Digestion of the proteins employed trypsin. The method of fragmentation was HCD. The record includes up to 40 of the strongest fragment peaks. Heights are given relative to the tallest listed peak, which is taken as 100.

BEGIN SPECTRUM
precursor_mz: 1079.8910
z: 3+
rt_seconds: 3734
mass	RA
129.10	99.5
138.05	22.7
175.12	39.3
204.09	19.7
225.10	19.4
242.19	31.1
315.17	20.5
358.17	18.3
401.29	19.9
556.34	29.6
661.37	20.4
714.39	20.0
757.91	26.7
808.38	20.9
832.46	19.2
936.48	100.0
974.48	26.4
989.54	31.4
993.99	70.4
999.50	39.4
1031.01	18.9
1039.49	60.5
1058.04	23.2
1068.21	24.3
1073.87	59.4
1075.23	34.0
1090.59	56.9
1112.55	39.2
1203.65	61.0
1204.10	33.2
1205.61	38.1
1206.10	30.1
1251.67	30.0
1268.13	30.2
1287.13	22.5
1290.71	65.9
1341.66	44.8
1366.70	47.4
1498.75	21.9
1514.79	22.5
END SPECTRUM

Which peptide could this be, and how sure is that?
1. LKNSLFEYQKN(deam)NKDSHSLTTNIMEILR | 0.85
2. LKNSLFEYQKNN(deam)KDSHSLTTNIMEILR | 0.10
Same sequence; the site is what is uncertain.

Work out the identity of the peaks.
936.48	y16(2+)
993.99	y17(2+)
1290.71	y11
1090.59	y9
1366.70	b11
1341.66	y22(2+)
999.50	y25(3+)
175.12	y1
989.54	y8
242.19	b2
1268.13	y21(2+)
1251.67	b10
556.34	b5
757.91	y13(2+)
974.48	b16(2+)
1058.04	y18(2+)
1514.79	y13
1498.75	y25(2+)
315.17	internal NSL
661.37	y5
714.39	y12(2+)
401.29	y3
225.10	internal SH
832.46	b7
358.17	internal KN(deam)N